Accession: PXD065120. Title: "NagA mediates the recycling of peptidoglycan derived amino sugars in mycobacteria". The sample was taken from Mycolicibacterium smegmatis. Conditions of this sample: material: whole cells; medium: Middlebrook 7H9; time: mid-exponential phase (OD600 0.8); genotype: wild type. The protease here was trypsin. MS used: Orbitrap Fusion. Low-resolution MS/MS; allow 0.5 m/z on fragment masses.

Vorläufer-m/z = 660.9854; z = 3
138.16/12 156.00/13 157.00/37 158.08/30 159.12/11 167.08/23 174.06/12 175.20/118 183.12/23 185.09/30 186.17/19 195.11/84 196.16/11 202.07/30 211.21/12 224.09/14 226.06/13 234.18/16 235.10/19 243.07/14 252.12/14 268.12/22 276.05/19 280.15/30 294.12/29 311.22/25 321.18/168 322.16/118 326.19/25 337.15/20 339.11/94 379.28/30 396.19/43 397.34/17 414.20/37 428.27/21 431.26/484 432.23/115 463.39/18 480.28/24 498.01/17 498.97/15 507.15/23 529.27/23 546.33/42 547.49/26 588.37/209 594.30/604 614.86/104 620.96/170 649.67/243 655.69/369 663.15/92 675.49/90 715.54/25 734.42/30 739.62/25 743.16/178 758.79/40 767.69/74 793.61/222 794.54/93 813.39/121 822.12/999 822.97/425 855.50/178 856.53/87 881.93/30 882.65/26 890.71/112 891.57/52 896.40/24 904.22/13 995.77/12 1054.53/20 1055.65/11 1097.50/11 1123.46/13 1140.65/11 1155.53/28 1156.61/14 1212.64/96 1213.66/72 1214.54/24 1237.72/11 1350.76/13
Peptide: SNHGTC(cam)ANQRPIVDAGQR [99%]
Elemental formula: C78H129N31O28S
Theoretical neutral mass: 1979.9344 Da
Mass error: -0.0 ppm
Intensity explained: 58%
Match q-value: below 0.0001
Measured neutral mass: 1979.934 Da
Stretches of unproven order: S1-N2, A7-R10, P11-V13, A15-Q17
Ions assigned: y15²⁺ at 822.12, y16³⁺ at 594.30, y4 at 431.26, y14²⁺ at 793.61, y16-H2O³⁺ or y16-NH3³⁺ at 588.37, y13²⁺ at 743.16, y8 at 855.50, b3-H2O at 321.18, y15-NH3²⁺ or y15-H2O²⁺ at 813.39, y1 at 175.20, y4 13C at 432.23, y16²⁺ at 890.71, b3 at 339.11, y12²⁺ at 663.15, y8 13C at 856.53, b4 at 396.19, y5 at 546.33, y4-NH3 at 414.20, b4-NH3 at 379.28, b2 at 202.07, b2-NH3 at 185.09, a3 at 311.22, b5-NH3 at 480.28, y8²⁺ at 428.27